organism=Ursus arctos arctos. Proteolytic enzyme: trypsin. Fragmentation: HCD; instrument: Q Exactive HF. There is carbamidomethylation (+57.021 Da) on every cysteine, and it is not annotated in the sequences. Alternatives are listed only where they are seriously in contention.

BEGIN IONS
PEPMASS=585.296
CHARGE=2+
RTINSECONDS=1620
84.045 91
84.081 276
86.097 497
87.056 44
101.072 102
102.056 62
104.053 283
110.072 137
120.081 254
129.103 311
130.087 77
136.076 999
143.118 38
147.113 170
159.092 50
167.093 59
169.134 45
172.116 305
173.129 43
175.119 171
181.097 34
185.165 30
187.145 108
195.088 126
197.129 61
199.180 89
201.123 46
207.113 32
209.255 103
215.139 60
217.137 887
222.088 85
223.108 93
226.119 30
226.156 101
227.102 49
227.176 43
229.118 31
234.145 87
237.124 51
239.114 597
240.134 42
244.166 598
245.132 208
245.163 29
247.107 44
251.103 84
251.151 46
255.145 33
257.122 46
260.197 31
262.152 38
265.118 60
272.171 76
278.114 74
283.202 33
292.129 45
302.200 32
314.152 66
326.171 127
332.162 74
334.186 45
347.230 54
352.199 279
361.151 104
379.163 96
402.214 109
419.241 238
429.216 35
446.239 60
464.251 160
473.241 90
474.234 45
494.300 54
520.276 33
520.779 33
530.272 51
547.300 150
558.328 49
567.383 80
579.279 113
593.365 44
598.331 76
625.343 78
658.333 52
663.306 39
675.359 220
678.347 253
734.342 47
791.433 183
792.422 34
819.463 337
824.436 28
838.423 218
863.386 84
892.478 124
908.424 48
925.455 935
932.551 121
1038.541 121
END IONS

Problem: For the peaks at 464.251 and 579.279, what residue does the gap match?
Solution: The distance between the peaks is 115.028, which fits the residue mass of aspartate (D), 115.027.

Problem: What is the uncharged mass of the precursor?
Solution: In daltons, 1168.577, from (m/z − 1.00728) × 2.

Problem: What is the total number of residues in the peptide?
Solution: 11 amino acid residues.

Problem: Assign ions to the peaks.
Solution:
| m/z | ion |
|---|---|
| 147.113 | y1 |
| 244.166 | y2 |
| 464.251 | y4 |
| 579.279 | y5 |
| 678.347 | y6 |
| 791.433 | y7 |
| 892.478 | y8 |
| 278.114 | b3 |
| 379.163 | b4 |
| 129.103 | y1-18 |
| 130.087 | y1-17 |
| 226.156 | y2-18 |
| 446.239 | y4-18 |
| 361.151 | b4-18 |
| 474.234 | b5-18 |
| 908.424 | b9-18 |
| 87.056 | a2 |
| 84.081 | K-17 immonium |
| 86.097 | L/I immonium |
| 136.076 | Y immonium |

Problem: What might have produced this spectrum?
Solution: GGYTLVDGYPK
Estimated probability: 0.99
Probably co-isolated: THLPEVFLSK (2+), giving y2 234.145, b2 239.114, y3 347.230, b3 352.199, y4 494.300, y5 593.365, y7 819.463, b7 824.436, y8 932.551